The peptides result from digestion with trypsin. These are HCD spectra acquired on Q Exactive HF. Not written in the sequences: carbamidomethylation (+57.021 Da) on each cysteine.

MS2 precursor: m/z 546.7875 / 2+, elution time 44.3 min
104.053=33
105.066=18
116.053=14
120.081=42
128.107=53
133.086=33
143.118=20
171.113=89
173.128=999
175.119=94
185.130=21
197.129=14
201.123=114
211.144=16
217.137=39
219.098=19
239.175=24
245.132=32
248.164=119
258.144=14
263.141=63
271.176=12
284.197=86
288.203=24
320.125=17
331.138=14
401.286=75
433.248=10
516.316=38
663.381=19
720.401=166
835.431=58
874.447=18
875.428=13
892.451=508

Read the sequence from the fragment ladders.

Precursor (2+) at m/z 546.7875: neutral mass 1091.560 Da.

y-ion ladder, read starting at the C-terminus, from H2O plus a proton (19.018):
y1 175.119: +156.101 = R
y2 288.203: +113.084 = L/I
y3 401.286: +113.083 = L/I
y4 516.316: +115.030 = D
y5 663.381: +147.065 = F
y6 720.401: +57.020 = G
y7 835.431: +115.030 = D
y8 892.451: +57.020 = G
Gap from the last y ion to MH+: 200.12 = perhaps L/I + S, or T + V (order unknown)

b series, N-terminal residue first, counted from a proton (1.007):
b2 201.123: +200.116 = perhaps L/I + S, or T + V (order unknown)
b3 258.144: +57.021 = G

The steps fix <200.116>GDGFDLLR, where a mass stands for residues that they leave open. I and L are not distinguished.

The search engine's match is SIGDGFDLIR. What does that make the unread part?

200.116 Da is SI, whose residues add up to 200.116.
Its calculated mass is 1091.561 Da, and the precursor gives 1091.560.

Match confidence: 0.99
Ion assignments: imm. F (120.08); IG-CO internal (143.12); IG internal (171.11); a2 (173.13); y1 (175.12); b2 (201.12); b3 (258.14); y2-NH3 (271.18); y2 (288.20); DGF internal (320.13); y3 (401.29); y4 (516.32); y5 (663.38); y6 (720.40); y7 (835.43); y8-H2O (874.45); y8-NH3 (875.43); y8 (892.45)